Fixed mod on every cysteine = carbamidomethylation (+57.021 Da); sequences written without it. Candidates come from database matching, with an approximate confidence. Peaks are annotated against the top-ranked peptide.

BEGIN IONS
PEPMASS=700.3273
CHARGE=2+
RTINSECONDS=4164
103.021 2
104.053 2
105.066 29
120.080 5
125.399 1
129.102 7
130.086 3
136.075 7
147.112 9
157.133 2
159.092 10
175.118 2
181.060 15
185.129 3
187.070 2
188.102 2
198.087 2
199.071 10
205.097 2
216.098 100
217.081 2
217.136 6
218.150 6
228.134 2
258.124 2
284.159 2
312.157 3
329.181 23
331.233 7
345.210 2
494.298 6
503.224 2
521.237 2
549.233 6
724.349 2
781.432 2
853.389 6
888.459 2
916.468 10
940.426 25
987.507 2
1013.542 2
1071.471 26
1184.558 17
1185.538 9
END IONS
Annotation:
- 104.053: imm(M)
- 129.102: y1-H2O
- 130.086: y1-NH3
- 136.075: imm(Y)
- 147.112: y1
- 157.133: int LA-CO
- 185.129: int LA
- 188.102: a2
- 198.087: b2-H2O
- 199.071: b2-NH3
- 216.098: b2
- 217.081: int SE
- 218.150: y2
- 312.157: b3-NH3
- 329.181: b3
- 331.233: y3
- 494.298: y4
- 724.349: y6
- 853.389: y7
- 940.426: y8
- 1071.471: y9
- 1184.558: y10
Candidate: SQIMSEDDYLAK (confidence 99%)
PTMs: none
Formula: C59H94N14O23S
Calculated monoisotopic mass: 1398.6337 Da
Matched intensity: 69%
Bond coverage: 9 of 11
Neutral mass: 1398.640 Da

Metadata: Enzyme: trypsin. Acquisition details: instrument Q Exactive HF, fragmentation HCD.